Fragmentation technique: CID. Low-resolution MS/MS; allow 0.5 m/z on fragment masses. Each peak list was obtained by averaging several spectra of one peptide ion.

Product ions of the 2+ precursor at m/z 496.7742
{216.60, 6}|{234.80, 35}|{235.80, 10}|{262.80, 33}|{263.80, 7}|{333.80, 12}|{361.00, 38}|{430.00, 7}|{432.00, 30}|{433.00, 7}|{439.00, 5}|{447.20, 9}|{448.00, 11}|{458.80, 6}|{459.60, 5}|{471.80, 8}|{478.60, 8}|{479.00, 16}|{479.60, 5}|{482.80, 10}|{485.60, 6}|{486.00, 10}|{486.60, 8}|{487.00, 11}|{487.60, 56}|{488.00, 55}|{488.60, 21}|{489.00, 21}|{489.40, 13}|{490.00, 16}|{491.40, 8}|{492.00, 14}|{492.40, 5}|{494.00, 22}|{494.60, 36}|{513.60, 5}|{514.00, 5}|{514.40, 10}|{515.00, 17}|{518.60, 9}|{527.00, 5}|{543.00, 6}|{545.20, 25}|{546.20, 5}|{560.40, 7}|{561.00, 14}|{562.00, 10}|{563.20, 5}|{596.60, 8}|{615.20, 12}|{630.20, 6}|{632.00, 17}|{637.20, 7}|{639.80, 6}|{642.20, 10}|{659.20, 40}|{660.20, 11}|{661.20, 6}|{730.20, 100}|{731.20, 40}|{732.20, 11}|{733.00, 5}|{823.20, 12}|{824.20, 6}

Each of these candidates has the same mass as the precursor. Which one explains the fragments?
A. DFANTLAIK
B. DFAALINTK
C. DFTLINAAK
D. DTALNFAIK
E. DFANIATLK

Best fit: E

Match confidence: 99%
Explained peaks:
m/z 216.60: y4++
m/z 234.80: a2
m/z 262.80: b2
m/z 333.80: b3
m/z 361.00: y3
m/z 432.00: y4
m/z 433.00: y4 isotope
m/z 439.00: y8++
m/z 448.00: b4
m/z 487.60: prec-H2O++
m/z 543.00: b5-H2O
m/z 545.20: y5
m/z 546.20: y5 isotope
m/z 561.00: b5
m/z 632.00: b6
m/z 659.20: y6
m/z 660.20: y6 isotope
m/z 730.20: y7
m/z 731.20: y7 isotope